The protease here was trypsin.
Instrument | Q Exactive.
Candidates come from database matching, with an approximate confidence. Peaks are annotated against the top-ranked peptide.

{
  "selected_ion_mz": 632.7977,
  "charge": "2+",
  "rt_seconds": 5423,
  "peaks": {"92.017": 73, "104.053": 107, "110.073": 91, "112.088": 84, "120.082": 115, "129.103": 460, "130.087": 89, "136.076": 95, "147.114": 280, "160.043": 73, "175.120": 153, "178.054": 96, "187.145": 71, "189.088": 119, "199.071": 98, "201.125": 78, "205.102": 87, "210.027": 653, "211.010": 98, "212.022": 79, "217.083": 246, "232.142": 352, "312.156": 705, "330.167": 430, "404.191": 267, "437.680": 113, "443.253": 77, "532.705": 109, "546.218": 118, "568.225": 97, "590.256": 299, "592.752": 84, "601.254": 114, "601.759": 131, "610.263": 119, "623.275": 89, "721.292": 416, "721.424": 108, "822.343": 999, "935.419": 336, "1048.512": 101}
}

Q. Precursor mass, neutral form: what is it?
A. Applying (m/z − 1.00728) × 2 yields 1263.581 Da.

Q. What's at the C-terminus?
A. R, that is, arginine.

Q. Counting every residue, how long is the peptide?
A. Peptide length = 12 residues.

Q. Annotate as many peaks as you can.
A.
ion	m/z
imm(M)	104.053
imm(R-NH3)	112.088
y1	175.120
a2	189.088
b2-H2O	199.071
b2	217.083
y2	232.142
b3-H2O	312.156
b3	330.167
y4	404.191
b4	443.253
y6	590.256
y7	721.292
y8	822.343
y10	1048.512

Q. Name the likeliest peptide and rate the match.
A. DTLLTMADGDGR
Reliability: very high, 99%

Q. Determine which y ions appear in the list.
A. y1, y2, y4, y6, y7, y8 and y10.

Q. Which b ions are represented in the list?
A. b2, b3 and b4.

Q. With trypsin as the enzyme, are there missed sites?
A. No missed sites.

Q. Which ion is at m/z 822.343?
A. m/z 822.343 is labelled y8, which refers to the last 8 residues (TMADGDGR), charge 1+.